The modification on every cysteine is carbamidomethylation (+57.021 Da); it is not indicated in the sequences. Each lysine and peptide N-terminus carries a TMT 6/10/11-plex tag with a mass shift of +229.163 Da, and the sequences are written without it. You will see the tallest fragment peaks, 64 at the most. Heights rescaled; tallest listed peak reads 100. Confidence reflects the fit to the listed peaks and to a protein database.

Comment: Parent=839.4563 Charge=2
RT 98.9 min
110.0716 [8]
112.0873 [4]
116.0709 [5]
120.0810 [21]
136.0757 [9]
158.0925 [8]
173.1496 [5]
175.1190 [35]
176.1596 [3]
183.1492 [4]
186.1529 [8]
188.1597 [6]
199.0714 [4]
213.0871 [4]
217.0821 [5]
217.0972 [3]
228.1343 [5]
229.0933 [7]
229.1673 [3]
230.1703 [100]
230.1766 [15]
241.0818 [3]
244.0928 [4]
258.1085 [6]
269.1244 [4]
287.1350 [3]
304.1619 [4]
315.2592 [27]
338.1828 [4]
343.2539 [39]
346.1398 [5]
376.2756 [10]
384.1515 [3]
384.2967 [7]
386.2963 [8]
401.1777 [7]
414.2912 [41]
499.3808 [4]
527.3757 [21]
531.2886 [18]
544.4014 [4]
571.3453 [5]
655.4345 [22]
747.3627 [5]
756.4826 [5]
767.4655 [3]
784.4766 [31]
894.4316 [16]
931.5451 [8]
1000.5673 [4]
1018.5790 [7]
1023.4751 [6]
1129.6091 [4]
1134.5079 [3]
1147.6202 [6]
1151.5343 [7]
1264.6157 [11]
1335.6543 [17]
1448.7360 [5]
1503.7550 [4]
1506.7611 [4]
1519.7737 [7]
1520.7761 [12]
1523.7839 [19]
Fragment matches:
- tag ion, 230.1703
- b2, 414.2912
- b1, 343.2539
- y1, 175.1190
- b5, 784.4766
- a1, 315.2592
- b4, 655.4345
- Imm-F, 120.0810
- b3, 527.3757
- y4, 531.2886
- y11, 1335.6543
- y7, 894.4316
- y10, 1264.6157
- a2, 386.2963
- y1-NH3, 158.0925
- b6, 931.5451
- y3-NH3, 401.1777
- y9, 1151.5343
- b7, 1018.5790
- b8, 1147.6202
- y8, 1023.4751
- internal-QE, 258.1085
- internal-LN, 228.1343
- a5, 756.4826
- internal-SE, 217.0821
- y6, 747.3627
- Imm-R-NH3, 112.0873
- y2, 304.1619
- a3, 499.3808
- b7-H2O, 1000.5673
- internal-NE, 244.0928
- internal-SE-H2O, 199.0714
- b8-H2O, 1129.6091
- y9-NH3, 1134.5079
- y2-NH3, 287.1350
Matches:
1. LALQEFSELNER, probability 0.99
PTMs: only the fixed ones | Elemental formula: C71[13C]4H121N18[15N]O24 | Monoisotopic mass: 1676.8936 Da | Precursor error: +2.6 ppm | Matched intensity: 74% | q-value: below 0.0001 | Protein match: Serine/threonine-protein kinase MRCK beta (CDC42BPB, Q9Y5S2) | Species: Homo sapiens | Order not fixed by the main ion series: L9-N10

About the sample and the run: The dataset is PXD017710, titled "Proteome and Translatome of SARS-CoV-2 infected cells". Organism: Homo sapiens. The sample: run type: fraction series; material: cells; fraction: 3. Proteins were subjected to digestion with trypsin. Note that the data were acquired on Q Exactive HF with HCD fragmentation.